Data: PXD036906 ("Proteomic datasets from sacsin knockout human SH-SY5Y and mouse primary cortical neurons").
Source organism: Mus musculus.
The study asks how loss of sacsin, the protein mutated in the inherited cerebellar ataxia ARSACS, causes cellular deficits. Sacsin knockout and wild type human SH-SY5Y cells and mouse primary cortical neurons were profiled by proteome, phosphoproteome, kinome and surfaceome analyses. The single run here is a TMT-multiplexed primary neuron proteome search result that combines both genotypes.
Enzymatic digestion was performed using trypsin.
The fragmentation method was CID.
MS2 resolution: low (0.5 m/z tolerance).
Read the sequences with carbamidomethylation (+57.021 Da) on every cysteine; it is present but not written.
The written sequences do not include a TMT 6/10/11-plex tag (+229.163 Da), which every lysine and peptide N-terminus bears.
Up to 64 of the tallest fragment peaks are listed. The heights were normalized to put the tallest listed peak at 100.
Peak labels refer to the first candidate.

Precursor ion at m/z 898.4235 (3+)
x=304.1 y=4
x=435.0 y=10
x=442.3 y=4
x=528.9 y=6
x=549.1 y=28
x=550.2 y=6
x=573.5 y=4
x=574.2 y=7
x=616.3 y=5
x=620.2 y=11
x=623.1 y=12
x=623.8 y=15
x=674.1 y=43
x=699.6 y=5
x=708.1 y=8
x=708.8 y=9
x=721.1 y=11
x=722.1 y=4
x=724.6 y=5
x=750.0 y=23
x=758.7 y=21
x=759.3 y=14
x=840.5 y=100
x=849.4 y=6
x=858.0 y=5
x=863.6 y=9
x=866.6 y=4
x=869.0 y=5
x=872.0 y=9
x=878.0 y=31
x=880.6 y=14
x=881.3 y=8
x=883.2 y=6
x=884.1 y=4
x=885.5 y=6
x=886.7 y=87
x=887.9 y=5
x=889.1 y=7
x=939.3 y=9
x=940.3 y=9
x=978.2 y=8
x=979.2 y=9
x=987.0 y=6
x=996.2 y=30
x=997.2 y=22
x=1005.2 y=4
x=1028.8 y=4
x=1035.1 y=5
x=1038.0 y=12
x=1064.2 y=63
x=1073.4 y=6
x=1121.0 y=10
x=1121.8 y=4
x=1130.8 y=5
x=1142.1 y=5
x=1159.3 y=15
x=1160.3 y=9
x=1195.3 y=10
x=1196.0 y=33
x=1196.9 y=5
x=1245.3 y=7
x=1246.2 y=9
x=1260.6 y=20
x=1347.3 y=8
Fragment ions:
y2 +ER	304.1
y3 +M	435.0
y4 +N	549.1
y5 +A	620.2
y6 +T	721.1
y7 +W(+31.99)	939.3
y8 +G	996.2
y9 +Y	1159.3
y11 +ST	1347.3
y12^2+ +T	724.6
b2 +LV	442.3
b4 +SS	616.3
b13^2+	849.4
b14^2+ +G	878.0
b15^2+ +W(+31.99)	987.0
b16^2+ +T	1038.0
b19^2+ +ANM	1196.0
y8-NH3	979.2
b11-H2O^2+	708.1
b12-H2O^2+	758.7
b13-H2O^2+	840.5
b14-H2O^2+	869.0
b17-H2O^2+	1064.2
b18-H2O^2+	1121.0
y11^2+ or b10^2+	674.1
y4 13C	550.2
y6 13C	722.1
y8 13C	997.2
y9 13C	1160.3
Proposed peptide: LVSSPCCIVTSTYGW(+31.99)TANMER [good, 90%]
Modifications: dioxidation on W15; Elemental formula: C111[13C]4H182N29[15N]O38S3; Theoretical neutral mass: 2692.2498 Da; Precursor error: -0.4 ppm; Share of listed intensity explained: 59%; Cleavages seen: 12 of 20; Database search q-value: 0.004; Source protein: Heat shock protein HSP 90-beta (Hsp90ab1, P11499)